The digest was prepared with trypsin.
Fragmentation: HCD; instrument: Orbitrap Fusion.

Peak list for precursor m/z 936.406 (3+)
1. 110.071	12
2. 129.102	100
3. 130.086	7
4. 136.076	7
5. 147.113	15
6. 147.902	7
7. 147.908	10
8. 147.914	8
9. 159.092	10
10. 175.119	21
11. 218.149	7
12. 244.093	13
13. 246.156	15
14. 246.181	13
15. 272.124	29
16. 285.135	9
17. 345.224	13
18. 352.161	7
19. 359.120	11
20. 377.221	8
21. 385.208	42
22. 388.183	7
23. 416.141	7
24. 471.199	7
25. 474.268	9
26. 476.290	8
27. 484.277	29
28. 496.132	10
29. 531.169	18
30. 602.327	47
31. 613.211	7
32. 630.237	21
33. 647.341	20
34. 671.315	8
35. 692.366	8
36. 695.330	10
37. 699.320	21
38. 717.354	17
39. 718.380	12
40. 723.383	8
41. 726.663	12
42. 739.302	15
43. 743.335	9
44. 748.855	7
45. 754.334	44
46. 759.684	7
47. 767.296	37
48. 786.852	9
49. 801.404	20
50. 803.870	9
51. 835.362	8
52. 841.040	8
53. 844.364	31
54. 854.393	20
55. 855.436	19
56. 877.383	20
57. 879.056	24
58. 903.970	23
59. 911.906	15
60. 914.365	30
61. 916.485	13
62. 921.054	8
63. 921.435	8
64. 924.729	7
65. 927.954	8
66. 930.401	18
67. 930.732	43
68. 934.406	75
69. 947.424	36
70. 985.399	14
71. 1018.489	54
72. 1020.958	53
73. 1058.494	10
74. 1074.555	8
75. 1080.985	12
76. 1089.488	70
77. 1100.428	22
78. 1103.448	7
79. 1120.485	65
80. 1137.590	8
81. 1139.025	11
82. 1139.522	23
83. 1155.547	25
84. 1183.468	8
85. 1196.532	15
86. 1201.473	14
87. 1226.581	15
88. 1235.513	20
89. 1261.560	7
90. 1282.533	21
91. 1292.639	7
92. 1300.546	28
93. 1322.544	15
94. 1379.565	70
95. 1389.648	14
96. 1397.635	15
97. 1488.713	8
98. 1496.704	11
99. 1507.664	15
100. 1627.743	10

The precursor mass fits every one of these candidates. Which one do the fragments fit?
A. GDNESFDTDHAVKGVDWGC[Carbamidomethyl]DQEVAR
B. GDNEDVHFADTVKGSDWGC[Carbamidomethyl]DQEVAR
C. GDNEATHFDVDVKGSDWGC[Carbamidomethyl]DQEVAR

B. Matched b and y ions stand at 15 for A, 35 for B and 23 for C.

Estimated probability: 99%
Marked peaks: imm H = 110.071, imm W = 159.092, y1 = 175.119, int(NE) = 244.093, y2 = 246.156, int(HF) = 285.135, y3 = 345.224, int(DVH) = 352.161, int(DNE) = 359.120, int(KGSD) = 388.183, b4 = 416.141, int(HFAD) = 471.199, y4 = 474.268, b5 = 531.169, y5 = 602.327, b6-NH3 = 613.211, b6 = 630.237, y6 = 717.354, a7 = 739.302, b14(2+) = 743.335, y13(2+) = 754.334, b7 = 767.296, b15(2+) = 786.852, y14(2+) = 803.870, b16-H2O(2+) = 835.362, y22(3+) = 841.040, b16(2+) = 844.364, y15(2+) = 854.393, y7 = 877.383, y23(3+) = 879.056, y16(2+) = 911.906, b8 = 914.365, prec-H2O(3+) = 930.401, prec-NH3(3+) = 930.732, y8 = 934.406, y17(2+) = 947.424, b9 = 985.399, y18(2+) = 1020.958, y19-NH3(2+) = 1080.985, y19(2+) = 1089.488, b10 = 1100.428, b20(2+) = 1103.448, y9 = 1120.485, y20(2+) = 1139.025, y20(2+) isotope = 1139.522, b11-H2O = 1183.468, y21(2+) = 1196.532, b11 = 1201.473, y10 = 1235.513, b12-H2O = 1282.533, b12 = 1300.546, y11 = 1322.544, y12 = 1379.565, y13 = 1507.664